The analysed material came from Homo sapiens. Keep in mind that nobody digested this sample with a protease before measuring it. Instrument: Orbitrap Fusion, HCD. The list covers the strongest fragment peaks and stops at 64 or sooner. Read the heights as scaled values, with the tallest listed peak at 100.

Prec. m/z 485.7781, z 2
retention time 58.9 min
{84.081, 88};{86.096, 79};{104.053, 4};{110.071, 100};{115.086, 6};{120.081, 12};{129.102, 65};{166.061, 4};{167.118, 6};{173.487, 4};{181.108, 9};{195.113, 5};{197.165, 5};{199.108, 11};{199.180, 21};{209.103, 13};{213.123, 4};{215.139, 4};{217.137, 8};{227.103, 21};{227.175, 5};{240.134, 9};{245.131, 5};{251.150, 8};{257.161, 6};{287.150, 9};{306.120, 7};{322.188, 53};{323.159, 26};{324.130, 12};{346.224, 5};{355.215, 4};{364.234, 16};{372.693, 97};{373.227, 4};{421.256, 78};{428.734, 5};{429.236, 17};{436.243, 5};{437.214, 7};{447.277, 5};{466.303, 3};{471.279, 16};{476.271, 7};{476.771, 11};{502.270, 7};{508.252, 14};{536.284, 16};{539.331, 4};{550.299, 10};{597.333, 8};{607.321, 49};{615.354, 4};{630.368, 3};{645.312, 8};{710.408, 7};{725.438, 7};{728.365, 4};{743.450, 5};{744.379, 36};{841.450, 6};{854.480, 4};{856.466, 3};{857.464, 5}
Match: LLHADFRV
Match confidence: 99%
Mods: none | Formula: C45H71N13O11 | Theoretical neutral mass: 969.5396 Da | Intensity explained: 61% | Bonds covered: 5 of 7 | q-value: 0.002 | From protein: tRNA (guanine(26)-N(2))-dimethyltransferase (TRMT1, Q9NXH9) | Precursor neutral mass: 969.542 Da
What each peak is: 86.096 = immonium L/I, 110.071 = immonium H, 120.081 = immonium F, 181.108 = internal-HA-CO, 199.180 = a2, 209.103 = internal-HA, 227.175 = b2, 251.150 = internal-LH, 257.161 = y2-NH3, 322.188 = internal-LHA, 324.130 = internal-HAD, 346.224 = b3-H2O, 364.234 = b3, 372.693 = y6++, 421.256 = y3, 429.236 = y7++, 437.214 = internal-LHAD, 476.771 = parent-H2O++, 536.284 = y4, 550.299 = b5, 607.321 = y5, 744.379 = y6, 857.464 = y7